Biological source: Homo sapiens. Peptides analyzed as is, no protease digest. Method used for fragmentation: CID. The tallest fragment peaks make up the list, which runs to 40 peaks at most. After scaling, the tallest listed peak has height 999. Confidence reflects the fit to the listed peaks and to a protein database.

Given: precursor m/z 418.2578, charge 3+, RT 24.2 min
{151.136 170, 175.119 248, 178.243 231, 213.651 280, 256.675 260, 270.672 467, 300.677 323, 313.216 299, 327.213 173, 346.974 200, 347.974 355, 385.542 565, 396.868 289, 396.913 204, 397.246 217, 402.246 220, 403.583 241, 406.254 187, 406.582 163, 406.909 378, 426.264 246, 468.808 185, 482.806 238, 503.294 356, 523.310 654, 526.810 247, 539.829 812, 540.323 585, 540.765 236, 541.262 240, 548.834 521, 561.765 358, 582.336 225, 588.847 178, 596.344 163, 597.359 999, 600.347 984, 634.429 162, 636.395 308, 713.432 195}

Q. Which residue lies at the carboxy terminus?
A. Arginine [R].

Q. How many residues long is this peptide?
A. The peptide has 10 residues.

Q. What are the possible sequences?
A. {"RLRNLPTINR": "99%"}

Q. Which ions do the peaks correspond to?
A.
175.119,y1
213.651,b3²⁺
270.672,b4²⁺
300.677,y5²⁺
327.213,b5²⁺
402.246,y3
426.264,b7²⁺
482.806,b8²⁺
503.294,y4
523.310,b4-NH3
539.829,b9²⁺
540.323,y9-NH3²⁺
548.834,y9²⁺
582.336,y5-H2O
600.347,y5
636.395,b5-NH3
713.432,y6

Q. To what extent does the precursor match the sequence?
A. Error -0.7 ppm vs. calculated m/z 418.2581.

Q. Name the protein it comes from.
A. Galectin-9 (LGALS9, O00182), residues 332 to 341.

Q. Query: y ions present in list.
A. y1, y3, y4, y5, y6 and y9.

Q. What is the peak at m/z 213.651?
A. m/z 213.651 is due to b3²⁺, that is, the first 3 residues (RLR), charge 2+.